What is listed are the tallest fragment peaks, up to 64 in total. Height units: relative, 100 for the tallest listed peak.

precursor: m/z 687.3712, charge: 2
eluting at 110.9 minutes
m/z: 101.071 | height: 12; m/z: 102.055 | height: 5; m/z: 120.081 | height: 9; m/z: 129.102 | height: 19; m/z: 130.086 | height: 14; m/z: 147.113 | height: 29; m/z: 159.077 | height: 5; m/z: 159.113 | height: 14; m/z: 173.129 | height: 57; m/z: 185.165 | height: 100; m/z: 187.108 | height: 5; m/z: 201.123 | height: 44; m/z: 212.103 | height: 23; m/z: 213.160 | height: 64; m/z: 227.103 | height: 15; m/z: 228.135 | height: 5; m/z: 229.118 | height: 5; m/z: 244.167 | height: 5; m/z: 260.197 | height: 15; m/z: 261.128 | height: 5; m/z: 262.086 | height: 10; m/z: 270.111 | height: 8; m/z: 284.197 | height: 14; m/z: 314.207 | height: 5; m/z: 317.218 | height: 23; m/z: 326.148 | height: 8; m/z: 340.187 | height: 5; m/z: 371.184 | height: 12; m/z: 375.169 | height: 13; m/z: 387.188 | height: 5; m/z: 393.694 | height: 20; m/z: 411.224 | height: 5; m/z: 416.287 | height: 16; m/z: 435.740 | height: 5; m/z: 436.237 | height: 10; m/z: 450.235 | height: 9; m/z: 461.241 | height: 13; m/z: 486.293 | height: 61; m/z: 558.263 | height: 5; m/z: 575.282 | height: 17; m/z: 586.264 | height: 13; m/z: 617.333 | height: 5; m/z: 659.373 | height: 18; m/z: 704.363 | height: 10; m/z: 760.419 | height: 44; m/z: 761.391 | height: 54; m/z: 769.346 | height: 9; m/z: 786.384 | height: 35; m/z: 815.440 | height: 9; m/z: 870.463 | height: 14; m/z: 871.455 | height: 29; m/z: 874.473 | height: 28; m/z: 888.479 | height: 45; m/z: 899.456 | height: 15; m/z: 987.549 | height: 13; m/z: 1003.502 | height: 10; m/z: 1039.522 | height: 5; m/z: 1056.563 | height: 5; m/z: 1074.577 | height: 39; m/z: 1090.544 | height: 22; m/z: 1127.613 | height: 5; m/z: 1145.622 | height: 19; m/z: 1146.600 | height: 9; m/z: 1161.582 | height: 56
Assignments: 147.11 y_1, 260.20 y_2, 317.22 y_3, 416.29 y_4, 659.37 y_6, 760.42 y_7, 888.48 y_8, 987.55 y_9, 1074.58 y_10, 1145.62 y_11, 229.12 b_2, 387.19 b_4, 129.10 y_1-18, 130.09 y_1-17, 870.46 y_8-18, 871.46 y_8-17, 435.74 y_8-18^2, 1056.56 y_10-18, 1127.61 y_11-18, 201.12 a_2, 101.07 Imm-Q, 102.06 Imm-E
Top candidate: N[Deamidated]IASVQTNEVGLK [probable, 85%]; else another sequence or form [unlikely, 15%]
Modifications: deamidation on N1
Calculated monoisotopic mass: 1372.7198 Da
Precursor mass error: +5.8 ppm
Intensity explained: 35%
Protein: Carbamoyl-phosphate synthase [ammonia], mitochondrial (CPS1, P31327)
Order taken from the database: N1-I2, N8-E9

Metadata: The specimen is from Homo sapiens. Conditions of this sample: method: Q Exactive, LC-MS/MS. Fragmentation method: HCD.